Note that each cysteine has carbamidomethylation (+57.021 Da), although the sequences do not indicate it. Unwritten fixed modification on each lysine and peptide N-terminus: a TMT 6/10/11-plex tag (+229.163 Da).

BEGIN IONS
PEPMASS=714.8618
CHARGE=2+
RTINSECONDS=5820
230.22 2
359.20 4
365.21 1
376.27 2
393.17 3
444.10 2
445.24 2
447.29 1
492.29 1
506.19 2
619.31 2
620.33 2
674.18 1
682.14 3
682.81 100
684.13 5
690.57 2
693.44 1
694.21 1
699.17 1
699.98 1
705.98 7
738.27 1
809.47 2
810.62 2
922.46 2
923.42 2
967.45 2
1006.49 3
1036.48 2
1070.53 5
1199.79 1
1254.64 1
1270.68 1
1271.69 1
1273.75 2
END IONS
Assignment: YVQM(ox)GMDIAR, 45%; YVQMGM(ox)DIAR, 45%
The fragments leave the site open.
Protein match: Reticulon domain-containing protein (PAPYR_5710, A0ABQ8UGZ4); Residues: 203-212; Protein's organism: Paratrimastix pyriformis
Fragment ions for the leading candidate: 359.20 y3; 393.17 b1; 705.98 precursor-H2O^2; 1070.53 b7

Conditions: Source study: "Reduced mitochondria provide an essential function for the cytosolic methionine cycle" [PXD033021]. Source species: Paratrimastix pyriformis. The sample: material: cells; tmt channels: differential centrifugation subcellular fractions (LOPIT). Digestion protease: trypsin. Instrument used: Orbitrap Fusion. Fragmentation used: CID. Fragment masses are of low resolution, good to about 0.5 m/z.